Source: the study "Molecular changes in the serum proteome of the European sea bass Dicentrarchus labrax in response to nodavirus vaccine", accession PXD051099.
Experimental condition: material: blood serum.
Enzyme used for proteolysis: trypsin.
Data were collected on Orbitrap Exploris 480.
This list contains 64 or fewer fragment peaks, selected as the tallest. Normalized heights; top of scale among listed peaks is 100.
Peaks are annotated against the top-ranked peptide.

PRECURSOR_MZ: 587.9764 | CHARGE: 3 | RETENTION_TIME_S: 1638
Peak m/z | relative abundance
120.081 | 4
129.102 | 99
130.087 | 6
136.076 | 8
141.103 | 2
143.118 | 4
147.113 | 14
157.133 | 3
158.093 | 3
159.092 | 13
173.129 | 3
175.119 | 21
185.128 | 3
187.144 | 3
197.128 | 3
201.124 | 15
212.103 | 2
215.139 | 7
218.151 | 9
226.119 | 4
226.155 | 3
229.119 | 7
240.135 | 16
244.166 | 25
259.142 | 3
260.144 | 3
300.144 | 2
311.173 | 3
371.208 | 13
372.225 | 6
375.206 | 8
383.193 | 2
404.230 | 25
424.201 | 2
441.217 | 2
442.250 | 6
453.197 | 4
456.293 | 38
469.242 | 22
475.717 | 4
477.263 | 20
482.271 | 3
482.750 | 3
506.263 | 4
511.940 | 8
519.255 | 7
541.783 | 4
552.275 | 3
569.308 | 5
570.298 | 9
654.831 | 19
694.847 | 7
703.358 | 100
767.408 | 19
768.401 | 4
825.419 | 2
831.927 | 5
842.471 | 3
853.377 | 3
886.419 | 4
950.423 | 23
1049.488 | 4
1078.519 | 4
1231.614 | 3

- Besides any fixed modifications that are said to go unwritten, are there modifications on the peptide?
  No modifications to list.

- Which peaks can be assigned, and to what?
  175.119 = y1 +R; 456.293 = y4 +PLA; 477.263 = y8 2+; 541.783 = y9 2+ +E; 654.831 = y11 2+ +PE; 703.358 = y12 2+ +P; 469.242 = y12 3+; 767.408 = y13 2+ +K; 511.940 = y13 3+; 831.927 = y14 2+ +E; 229.119 = b2 +VE; 158.093 = y1-NH3; 694.847 = y12-NH3 2+; 201.124 = a2; 453.197 = internal PPEE

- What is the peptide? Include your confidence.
  VEKPPEEPREDPLAR
Assignment confidence: 0.99
Next best: nothing close